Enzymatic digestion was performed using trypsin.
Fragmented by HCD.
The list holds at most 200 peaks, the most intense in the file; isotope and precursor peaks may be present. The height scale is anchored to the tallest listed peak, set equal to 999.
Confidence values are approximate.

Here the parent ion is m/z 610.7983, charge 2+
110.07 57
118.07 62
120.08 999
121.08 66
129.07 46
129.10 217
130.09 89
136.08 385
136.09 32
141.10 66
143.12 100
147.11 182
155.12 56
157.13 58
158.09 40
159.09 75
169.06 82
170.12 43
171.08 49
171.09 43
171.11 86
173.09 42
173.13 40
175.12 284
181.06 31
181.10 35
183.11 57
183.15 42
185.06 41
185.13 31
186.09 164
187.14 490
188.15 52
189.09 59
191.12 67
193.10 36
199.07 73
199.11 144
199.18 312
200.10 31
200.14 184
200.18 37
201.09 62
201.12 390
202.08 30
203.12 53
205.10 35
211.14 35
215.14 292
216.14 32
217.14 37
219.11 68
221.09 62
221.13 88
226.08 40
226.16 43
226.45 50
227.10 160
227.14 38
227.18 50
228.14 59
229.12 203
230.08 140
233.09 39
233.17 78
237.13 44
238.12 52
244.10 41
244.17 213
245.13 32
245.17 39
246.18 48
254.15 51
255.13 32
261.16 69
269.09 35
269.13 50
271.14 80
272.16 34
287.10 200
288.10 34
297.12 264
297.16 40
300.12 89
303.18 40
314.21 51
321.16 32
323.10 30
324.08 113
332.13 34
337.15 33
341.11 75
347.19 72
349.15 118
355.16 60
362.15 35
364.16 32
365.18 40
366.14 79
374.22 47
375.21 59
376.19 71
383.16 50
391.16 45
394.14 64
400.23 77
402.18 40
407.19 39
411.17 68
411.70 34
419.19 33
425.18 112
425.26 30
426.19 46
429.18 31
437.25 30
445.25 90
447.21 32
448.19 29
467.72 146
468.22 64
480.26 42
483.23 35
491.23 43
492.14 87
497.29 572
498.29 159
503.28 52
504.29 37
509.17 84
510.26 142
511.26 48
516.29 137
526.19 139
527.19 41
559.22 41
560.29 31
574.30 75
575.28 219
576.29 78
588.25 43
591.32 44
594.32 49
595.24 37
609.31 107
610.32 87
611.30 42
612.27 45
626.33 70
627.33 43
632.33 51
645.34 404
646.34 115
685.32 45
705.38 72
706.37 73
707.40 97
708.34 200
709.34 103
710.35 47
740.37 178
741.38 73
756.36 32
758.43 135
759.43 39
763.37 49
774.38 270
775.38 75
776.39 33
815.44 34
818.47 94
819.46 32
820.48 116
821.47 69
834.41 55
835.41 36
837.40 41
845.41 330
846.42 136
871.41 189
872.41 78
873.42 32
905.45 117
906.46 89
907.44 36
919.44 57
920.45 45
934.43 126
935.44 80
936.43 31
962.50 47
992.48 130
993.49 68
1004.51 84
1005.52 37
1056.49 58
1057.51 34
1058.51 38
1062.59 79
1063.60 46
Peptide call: DLFAEEAAAQR (firm, 99%)
PTMs: none; Chemical formula: C52H81N15O19; Monoisotopic mass: 1219.5833 Da; Share of listed intensity explained: 23%; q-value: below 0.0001; Neutral mass: 1219.582 Da
Fragment ions:
- immonium F, 120.08
- immonium F M+1, 121.08
- y1-NH3, 158.09
- y1, 175.12
- a2, 201.12
- b2, 229.12
- int. AAQ, 271.14
- y2, 303.18
- y3, 374.22
- b3, 376.19
- y4, 445.25
- y5, 516.29
- y6, 645.34
- y6 M+1, 646.34
- y7-H2O, 756.36
- y7, 774.38
- y7 M+1, 775.38
- y7 M+2, 776.39
- y8, 845.41
- y8 M+1, 846.42
- y9, 992.48
- y9 M+1, 993.49
Probable second peptide in the scan: TLVAAMEAADVK, charge 2, m/z 609.83; its peaks: y1 147.11, b2 215.14, y2 246.18, b3 314.21, y5 503.28, y6 632.33, y7 763.37, y8 834.41, y10 1004.51